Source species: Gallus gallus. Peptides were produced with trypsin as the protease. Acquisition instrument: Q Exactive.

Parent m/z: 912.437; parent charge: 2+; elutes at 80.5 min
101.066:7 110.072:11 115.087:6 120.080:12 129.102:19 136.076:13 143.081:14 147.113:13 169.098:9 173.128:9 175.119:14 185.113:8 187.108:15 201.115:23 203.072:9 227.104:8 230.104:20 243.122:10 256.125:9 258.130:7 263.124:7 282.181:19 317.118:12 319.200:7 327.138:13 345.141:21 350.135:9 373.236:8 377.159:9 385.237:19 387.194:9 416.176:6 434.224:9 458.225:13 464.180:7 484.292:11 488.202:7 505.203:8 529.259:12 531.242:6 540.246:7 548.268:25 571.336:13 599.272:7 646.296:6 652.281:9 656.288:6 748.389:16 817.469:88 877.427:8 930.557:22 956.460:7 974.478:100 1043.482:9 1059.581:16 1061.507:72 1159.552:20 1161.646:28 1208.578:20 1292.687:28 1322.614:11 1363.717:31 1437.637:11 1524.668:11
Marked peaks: immonium F 120.08, y(1)-18 129.10, y(1) 147.11, b(2)-18 169.10, b(2) 187.11, b(3)-18 282.18, y(3) 319.20, y(4) 434.22, int SDNF 464.18, y(5)-17 531.24, y(5) 548.27, b(6)-17 599.27, int PETVND 656.29, y(7) 748.39, y(8) 877.43, y(9)-18 956.46, y(9) 974.48, y(10) 1061.51, y(11) 1208.58, y(12) 1322.61, y(13) 1437.64, y(14) 1524.67
Sequence: VSLSDNFSPETVNDTAK (prob. 99%)
Modifications: none; Monoisotopic mass: 1822.8585 Da; Share of listed intensity explained: 40%; Backbone bonds with an ion: 13 of 16; From protein: VPS35 endosomal protein-sorting factor-like (C16orf62, A0A8V0YX79); Position in protein: 274-290; Measured neutral mass: 1822.859 Da